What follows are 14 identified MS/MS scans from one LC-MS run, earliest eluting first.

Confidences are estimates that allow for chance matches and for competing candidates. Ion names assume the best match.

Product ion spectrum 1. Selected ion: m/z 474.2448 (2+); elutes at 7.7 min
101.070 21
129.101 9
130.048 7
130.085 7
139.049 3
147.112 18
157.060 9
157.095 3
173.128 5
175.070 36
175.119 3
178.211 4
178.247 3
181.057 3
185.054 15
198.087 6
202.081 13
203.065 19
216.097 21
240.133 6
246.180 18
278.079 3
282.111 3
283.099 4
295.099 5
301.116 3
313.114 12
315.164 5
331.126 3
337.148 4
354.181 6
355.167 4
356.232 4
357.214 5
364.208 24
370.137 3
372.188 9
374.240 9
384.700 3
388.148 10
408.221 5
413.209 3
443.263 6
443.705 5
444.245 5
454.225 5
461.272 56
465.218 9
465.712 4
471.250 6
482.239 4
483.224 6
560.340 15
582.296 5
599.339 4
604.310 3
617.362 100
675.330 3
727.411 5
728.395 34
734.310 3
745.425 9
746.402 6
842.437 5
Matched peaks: 147.112 (y1), 246.180 (y2), 374.240 (y3), 461.272 (y4), 560.340 (y5), 617.362 (y6), 745.425 (y7), 203.065 (b2), 331.126 (b3), 388.148 (b4), 129.101 (y1-H2O), 130.085 (y1-NH3), 356.232 (y3-H2O), 357.214 (y3-NH3), 443.263 (y4-H2O), 444.245 (y4-NH3), 727.411 (y7-H2O), 728.395 (y7-NH3), 364.208 (y7-H2O++), 408.221 (y8-NH3++), 185.054 (b2-H2O), 313.114 (b3-H2O), 370.137 (b4-H2O), 175.070 (a2), 157.095 (int GV), 198.087 (int SQ-H2O), 216.097 (int SQ), 315.164 (int VSQ), 372.188 (int SQGV), 101.070 (imm(Q))
Leading candidate: DSQGVSQVK (0.99)
Chemical formula: C38H66N12O16 | Cleavages seen: 7 of 8

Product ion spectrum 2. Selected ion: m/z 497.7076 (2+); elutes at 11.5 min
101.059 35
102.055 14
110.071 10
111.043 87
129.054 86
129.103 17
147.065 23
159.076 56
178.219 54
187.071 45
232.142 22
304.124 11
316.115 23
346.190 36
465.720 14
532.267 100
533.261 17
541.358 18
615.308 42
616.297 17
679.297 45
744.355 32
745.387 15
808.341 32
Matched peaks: 232.142 (y2), 346.190 (y3), 532.267 (y4), 679.297 (y5), 808.341 (y6), 187.071 (b2), 316.115 (b3), 159.076 (a2), 102.055 (imm(E))
Leading candidate: DAEM[+15.9949]WNGR (0.99)
Chemical formula: C40H59N13O15S | Cleavages seen: 5 of 7

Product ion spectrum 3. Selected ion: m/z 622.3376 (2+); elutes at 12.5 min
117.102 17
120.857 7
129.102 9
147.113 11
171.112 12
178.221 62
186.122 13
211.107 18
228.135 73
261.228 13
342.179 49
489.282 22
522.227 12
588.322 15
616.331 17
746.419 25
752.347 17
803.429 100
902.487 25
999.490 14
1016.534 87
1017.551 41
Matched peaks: 147.113 (y1), 746.419 (y7), 803.429 (y8), 902.487 (y9), 1016.534 (y10), 228.135 (b2), 342.179 (b3), 129.102 (y1-H2O), 211.107 (b2-NH3)
Leading candidate: VQNVGGTVDQVK (0.90)
Chemical formula: C52H90N16O19 | Cleavages seen: 5 of 11

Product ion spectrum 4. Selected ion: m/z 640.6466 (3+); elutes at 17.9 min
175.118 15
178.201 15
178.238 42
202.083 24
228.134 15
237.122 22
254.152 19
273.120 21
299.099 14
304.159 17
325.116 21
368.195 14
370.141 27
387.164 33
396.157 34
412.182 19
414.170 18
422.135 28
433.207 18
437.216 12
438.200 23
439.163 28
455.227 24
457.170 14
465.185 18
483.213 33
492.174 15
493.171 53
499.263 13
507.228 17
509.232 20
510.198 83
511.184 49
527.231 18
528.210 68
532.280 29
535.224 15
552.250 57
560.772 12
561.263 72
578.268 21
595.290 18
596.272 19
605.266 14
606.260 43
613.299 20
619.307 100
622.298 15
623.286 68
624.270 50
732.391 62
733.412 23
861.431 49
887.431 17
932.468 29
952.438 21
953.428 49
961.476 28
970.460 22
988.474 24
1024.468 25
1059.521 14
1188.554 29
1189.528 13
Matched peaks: 175.118 (y1), 304.159 (y2), 433.207 (y3), 532.280 (y4), 619.307 (y5), 732.391 (y6), 861.431 (y7), 932.468 (y8), 988.474 (b10), 1188.554 (b12), 970.460 (b10-H2O)
Leading candidate: KVAAETDDGTAELSVEER (0.90)
Chemical formula: C78H130N22O34 | Cleavages seen: 8 of 17

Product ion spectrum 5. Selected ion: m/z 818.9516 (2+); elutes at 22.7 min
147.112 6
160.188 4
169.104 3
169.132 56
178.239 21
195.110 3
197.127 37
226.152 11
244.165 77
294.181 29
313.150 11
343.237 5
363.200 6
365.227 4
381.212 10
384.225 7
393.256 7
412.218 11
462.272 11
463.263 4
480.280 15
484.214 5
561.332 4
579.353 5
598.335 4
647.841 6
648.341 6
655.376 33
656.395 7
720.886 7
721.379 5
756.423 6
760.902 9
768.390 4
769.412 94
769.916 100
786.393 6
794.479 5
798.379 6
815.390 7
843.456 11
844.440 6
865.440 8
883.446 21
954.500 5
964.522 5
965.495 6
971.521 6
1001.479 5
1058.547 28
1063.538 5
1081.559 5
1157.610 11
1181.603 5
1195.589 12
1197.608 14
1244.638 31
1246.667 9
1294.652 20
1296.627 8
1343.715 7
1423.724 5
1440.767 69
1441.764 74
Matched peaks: 147.112 (y1), 244.165 (y2), 343.237 (y3), 655.376 (y6), 756.423 (y7), 843.456 (y8), 971.521 (y9), 1058.547 (y10), 1157.610 (y11), 1244.638 (y12), 1343.715 (y13), 1440.767 (y14), 720.886 (y14++), 769.412 (y15++), 197.127 (b2), 294.181 (b3), 480.280 (b5), 579.353 (b6), 1294.652 (b13), 1423.724 (y14-NH3), 760.902 (y15-NH3++), 462.272 (b5-H2O), 561.332 (b6-H2O), 965.495 (b10-NH3), 169.132 (a2), 195.110 (int PP), 313.150 (int PTN), 381.212 (int PPVS), 412.218 (int PTNV), 769.916 (y15++ iso1), 1441.764 (y14 iso1)
Leading candidate: VPPVSVSQSTPTNVPK (0.99)
Chemical formula: C72H121N19O24 | Cleavages seen: 13 of 15

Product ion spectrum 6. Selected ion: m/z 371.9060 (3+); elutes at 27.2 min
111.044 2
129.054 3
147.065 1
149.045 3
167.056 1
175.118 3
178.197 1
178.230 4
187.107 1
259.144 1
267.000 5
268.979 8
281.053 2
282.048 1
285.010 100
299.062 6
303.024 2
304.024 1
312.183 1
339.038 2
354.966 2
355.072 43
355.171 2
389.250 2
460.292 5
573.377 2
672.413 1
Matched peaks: 175.118 (y1), 389.250 (y3), 460.292 (y4), 573.377 (y5), 259.144 (y2-NH3)
Leading candidate: KTPTIIALTR (0.90)
Chemical formula: C50H92N14O14 | Cleavages seen: 4 of 9

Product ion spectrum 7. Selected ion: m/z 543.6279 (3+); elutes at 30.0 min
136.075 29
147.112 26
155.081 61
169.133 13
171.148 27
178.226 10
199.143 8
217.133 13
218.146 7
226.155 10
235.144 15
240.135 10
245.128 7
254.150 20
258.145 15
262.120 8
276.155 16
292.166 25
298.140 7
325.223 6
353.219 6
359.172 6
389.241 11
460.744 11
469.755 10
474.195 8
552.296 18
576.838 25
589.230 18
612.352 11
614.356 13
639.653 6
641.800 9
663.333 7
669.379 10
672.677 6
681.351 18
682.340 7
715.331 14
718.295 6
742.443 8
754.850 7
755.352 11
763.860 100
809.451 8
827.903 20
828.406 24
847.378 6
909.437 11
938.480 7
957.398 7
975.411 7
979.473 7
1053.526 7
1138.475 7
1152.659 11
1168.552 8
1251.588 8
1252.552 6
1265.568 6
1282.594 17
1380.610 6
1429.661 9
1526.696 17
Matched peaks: 147.112 (y1), 218.146 (y2), 614.356 (y6), 742.443 (y7), 1152.659 (y11), 576.838 (y11++), 612.352 (y12++), 669.379 (y13++)
Leading candidate: SGFNAPEAIKPADIAK (0.90)
Chemical formula: C73H117N19O23 | Cleavages seen: 7 of 15

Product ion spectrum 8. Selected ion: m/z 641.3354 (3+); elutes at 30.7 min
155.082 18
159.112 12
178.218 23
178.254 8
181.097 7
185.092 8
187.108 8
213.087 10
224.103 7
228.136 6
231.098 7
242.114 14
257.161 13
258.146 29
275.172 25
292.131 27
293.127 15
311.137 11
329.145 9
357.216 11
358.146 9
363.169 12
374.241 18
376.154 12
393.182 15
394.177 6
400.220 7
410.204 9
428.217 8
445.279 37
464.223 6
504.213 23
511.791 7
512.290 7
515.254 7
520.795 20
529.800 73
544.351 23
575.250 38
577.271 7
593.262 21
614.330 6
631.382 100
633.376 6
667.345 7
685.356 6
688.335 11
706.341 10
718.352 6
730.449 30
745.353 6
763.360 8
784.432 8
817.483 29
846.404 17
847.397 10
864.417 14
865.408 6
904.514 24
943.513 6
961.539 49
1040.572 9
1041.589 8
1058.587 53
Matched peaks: 275.172 (y2), 374.241 (y3), 445.279 (y4), 544.351 (y5), 631.382 (y6), 730.449 (y7), 817.483 (y8), 904.514 (y9), 961.539 (y10), 1058.587 (y11), 529.800 (y11++), 231.098 (b2), 593.262 (b5), 706.341 (b6), 763.360 (b7), 864.417 (b8), 257.161 (y2-H2O), 258.146 (y2-NH3), 357.216 (y3-NH3), 943.513 (y10-H2O), 1040.572 (y11-H2O), 520.795 (y11-H2O++), 213.087 (b2-H2O), 376.154 (b3-H2O), 504.213 (b4-H2O), 575.250 (b5-H2O), 688.335 (b6-H2O), 745.353 (b7-H2O), 846.404 (b8-H2O), 847.397 (b8-NH3), 155.082 (int PG), 159.112 (int SV-CO), 187.108 (int SV), 224.103 (int PGS-H2O), 228.136 (int VQ), 242.114 (int PGS), 292.131 (int YQ), 329.145 (int PGSS), 363.169 (int YQA), 428.217 (int PGSSV)
Leading candidate: ETYQALGTPGSSVSVAVQK (0.99)
Chemical formula: C83H136N22O30 | Cleavages seen: 14 of 18

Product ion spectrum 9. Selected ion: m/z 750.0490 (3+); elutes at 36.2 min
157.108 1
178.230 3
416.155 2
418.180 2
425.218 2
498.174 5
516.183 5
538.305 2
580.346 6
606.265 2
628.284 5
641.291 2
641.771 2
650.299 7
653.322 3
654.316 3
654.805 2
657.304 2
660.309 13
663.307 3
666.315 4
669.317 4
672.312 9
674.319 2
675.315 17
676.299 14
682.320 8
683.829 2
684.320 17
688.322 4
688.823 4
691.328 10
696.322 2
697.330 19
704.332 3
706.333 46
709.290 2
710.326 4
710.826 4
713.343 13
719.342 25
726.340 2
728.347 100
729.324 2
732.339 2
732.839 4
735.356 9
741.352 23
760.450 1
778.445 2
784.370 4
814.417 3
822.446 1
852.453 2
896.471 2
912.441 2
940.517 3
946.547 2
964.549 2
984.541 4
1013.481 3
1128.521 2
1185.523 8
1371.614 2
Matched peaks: 425.218 (y3), 538.305 (y4), 653.322 (y5), 784.370 (y6), 912.441 (y7), 1013.481 (y8), 1128.521 (y9), 1185.523 (y10), 1371.614 (y12), 580.346 (b6), 778.445 (b8), 964.549 (b10), 157.108 (y1-H2O), 760.450 (b8-H2O), 946.547 (b10-H2O)
Leading candidate: KPSAPVPTVSVGDTQMDIYSR (0.90)
Chemical formula: C97H158N26O33S | Cleavages seen: 12 of 20

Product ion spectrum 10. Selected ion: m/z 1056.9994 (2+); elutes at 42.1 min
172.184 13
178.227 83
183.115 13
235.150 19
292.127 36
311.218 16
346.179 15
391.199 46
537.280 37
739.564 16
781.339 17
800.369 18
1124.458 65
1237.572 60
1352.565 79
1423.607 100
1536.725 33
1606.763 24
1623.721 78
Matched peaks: 537.280 (y4), 781.339 (y6), 1124.458 (y9), 1352.565 (y11), 1423.607 (y12), 1623.721 (y14), 391.199 (b3), 292.127 (int YQ)
Leading candidate: VYQVSLADLNNDEDQAYR (0.90)
Chemical formula: C90H137N25O34 | Cleavages seen: 7 of 17

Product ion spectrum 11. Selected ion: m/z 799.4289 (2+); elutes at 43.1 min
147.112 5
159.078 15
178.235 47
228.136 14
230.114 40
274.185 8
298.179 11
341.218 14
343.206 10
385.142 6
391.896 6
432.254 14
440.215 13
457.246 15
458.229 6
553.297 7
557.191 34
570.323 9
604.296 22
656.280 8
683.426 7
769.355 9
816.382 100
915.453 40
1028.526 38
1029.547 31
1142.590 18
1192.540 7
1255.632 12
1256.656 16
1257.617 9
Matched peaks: 147.112 (y1), 432.254 (y4), 604.296 (y6), 816.382 (y8), 915.453 (y9), 458.229 (y9++), 1028.526 (y10), 1255.632 (y12), 159.078 (b2), 230.114 (b3), 343.206 (b4), 457.246 (b5), 570.323 (b6), 683.426 (b7), 440.215 (b5-NH3), 553.297 (b6-NH3), 228.136 (int IN), 341.218 (int INI), 557.191 (int PDGDGD)
Leading candidate: SAAINIIVPDGDGDIK (0.99)
Chemical formula: C69H116N18O25 | Cleavages seen: 10 of 15

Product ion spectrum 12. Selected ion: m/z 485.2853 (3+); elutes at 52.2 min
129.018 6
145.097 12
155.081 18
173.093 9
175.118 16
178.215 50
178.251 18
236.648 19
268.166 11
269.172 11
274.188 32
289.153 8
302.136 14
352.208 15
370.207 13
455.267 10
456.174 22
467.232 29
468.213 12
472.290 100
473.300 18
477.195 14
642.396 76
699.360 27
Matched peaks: 175.118 (y1), 472.290 (y4), 236.648 (y4++), 642.396 (y6), 173.093 (b2), 302.136 (b3), 455.267 (y4-NH3), 155.081 (b2-H2O), 145.097 (a2), 268.166 (int GLP)
Leading candidate: TAEIVNALGLPSLR (0.90)
Chemical formula: C64H112N18O20 | Cleavages seen: 5 of 13

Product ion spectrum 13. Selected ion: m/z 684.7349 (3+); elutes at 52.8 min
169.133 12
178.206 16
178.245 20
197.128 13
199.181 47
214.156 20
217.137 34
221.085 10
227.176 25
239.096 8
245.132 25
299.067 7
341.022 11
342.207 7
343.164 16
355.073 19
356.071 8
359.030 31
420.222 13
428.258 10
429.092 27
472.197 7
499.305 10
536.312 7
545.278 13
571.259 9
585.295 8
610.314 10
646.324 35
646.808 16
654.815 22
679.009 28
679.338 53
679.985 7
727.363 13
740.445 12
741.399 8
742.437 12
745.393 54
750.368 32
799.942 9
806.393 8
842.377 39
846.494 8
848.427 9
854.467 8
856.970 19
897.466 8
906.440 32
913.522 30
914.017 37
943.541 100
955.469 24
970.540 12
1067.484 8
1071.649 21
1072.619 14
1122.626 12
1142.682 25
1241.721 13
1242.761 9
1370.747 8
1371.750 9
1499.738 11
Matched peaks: 428.258 (y4), 499.305 (y5), 846.494 (y8), 943.541 (y9), 1071.649 (y10), 536.312 (y10++), 1142.682 (y11), 1241.721 (y12), 742.437 (y14++), 799.942 (y15++), 856.970 (y16++), 913.522 (y17++), 227.176 (b2), 199.181 (a2), 343.164 (int LND), 914.017 (y17++ iso1)
Leading candidate: LLLNDLEVAKPTVFAGVPR (0.99)
Chemical formula: C95H158N24O26 | Cleavages seen: 11 of 18

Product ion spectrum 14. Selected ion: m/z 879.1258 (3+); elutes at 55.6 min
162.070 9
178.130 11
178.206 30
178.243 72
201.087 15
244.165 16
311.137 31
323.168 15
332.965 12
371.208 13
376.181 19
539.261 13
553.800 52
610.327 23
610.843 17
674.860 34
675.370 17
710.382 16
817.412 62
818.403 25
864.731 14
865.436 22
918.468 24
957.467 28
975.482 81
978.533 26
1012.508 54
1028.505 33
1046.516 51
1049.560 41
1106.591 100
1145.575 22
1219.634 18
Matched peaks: 376.181 (y4), 817.412 (y9), 918.468 (y10), 975.482 (y11), 1046.516 (y12), 1145.575 (y13), 865.436 (b9), 978.533 (b10), 1049.560 (b11), 1106.591 (b12), 957.467 (y11-H2O), 1028.505 (y12-H2O), 675.370 (b7-H2O), 201.087 (int EA)
Leading candidate: VPPQASLGDLAGLEAAVAGTPSGTVDGGK (0.90)
Chemical formula: C113H187N31O41 | Cleavages seen: 10 of 28

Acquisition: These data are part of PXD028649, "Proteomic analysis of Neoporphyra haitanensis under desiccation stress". Organism: Pyropia haitanensis. The study asks how the intertidal red alga Neoporphyra haitanensis responds at the protein level to desiccation and rehydration cycling. Thalli were air-dried to set relative water contents and then rehydrated. These runs compare fully hydrated thalli with thalli dried to 5% relative water content, using label-free proteomics. Experimental condition: material: thalli; treatment: hydrated (control). Digestion of the proteins employed trypsin. Fragment spectra were generated by HCD and measured on Orbitrap Fusion Lumos.